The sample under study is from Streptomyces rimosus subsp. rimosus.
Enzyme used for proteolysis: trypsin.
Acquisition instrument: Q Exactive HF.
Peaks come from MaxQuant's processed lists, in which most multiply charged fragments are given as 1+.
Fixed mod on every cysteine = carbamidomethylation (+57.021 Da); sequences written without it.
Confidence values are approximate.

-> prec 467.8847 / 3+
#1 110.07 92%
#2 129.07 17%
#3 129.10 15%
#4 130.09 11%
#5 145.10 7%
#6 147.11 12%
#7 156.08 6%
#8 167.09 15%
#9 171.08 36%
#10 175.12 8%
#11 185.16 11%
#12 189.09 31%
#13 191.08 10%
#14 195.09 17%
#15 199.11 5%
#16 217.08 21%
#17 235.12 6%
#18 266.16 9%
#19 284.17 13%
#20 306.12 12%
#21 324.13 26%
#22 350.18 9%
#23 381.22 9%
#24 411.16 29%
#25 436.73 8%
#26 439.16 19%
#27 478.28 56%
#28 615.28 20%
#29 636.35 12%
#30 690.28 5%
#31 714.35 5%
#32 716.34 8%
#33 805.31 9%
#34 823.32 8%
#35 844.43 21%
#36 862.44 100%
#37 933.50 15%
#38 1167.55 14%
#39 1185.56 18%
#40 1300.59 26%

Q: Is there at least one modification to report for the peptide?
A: No modification to report.

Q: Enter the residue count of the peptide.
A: 13 residues.

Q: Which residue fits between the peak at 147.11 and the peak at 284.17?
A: The residue matching the gap of 137.06 is histidine (H), residue mass 137.06.

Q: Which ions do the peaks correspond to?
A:
862.44: y(8)+
110.07: Imm-H
478.28: y(4)+
189.09: a(2)+
324.13: internal-EGH
1300.59: y(12)+
844.43: y(8)-H2O+
217.08: b(2)+
439.16: internal-DEGH
1185.56: y(11)+
195.09: internal-GH
167.09: internal-GH-CO
129.10: y(1)-H2O+
1167.55: y(11)-H2O+
284.17: y(2)+
306.12: internal-EGH-H2O
147.11: y(1)+
636.35: y(6)+
130.09: y(1)-NH3+
805.31: b(8)-H2O+
266.16: y(2)-H2O+
381.22: y(3)+
823.32: b(8)+
235.12: internal-HP
199.11: internal-TP

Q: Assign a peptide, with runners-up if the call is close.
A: TDEGHPEGTPPHK
Match confidence: 99%

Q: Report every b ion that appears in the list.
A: b2 and b8.